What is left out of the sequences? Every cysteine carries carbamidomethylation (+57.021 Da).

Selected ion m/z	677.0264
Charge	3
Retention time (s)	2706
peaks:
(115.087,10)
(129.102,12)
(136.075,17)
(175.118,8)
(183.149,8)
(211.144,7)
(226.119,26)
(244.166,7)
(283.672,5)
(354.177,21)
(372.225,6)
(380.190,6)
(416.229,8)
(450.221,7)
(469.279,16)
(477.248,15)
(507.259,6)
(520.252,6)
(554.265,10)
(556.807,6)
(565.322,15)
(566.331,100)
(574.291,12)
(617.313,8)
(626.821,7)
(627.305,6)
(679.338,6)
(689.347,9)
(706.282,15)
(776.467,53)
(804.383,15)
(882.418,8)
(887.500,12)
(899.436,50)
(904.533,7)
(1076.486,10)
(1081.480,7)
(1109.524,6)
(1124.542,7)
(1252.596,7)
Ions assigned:
372.225 y4
469.279 y5
566.331 y6
283.672 y6^2
776.467 y8
904.533 y9
565.322 y11^2
226.119 b2
380.190 b4
477.248 b5
574.291 b6
899.436 b10
1124.542 b12
1252.596 b13
129.102 y1-18
887.500 y9-17
556.807 y11-17^2
882.418 b10-17
183.149 PL-28 internal
211.144 PL internal
354.177 PQQ internal
520.252 PPPGGN internal
Best hit: PQGPPPPGGNPQQPLPPPAGK picked at isotope +1
How sure: 90%
Mods: none
Elemental formula: C92H142N26O26
Share of listed intensity explained: 71%
Cleavages seen: 10 of 20
Source protein: Basic salivary proline-rich protein 3 (PRB3, Q04118)
Protein's organism: Homo sapiens
Measured neutral mass: 2028.057 Da (M+1 peak)

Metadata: The sample was taken from Homo sapiens. Proteins were subjected to digestion with trypsin. Fragmentation: HCD.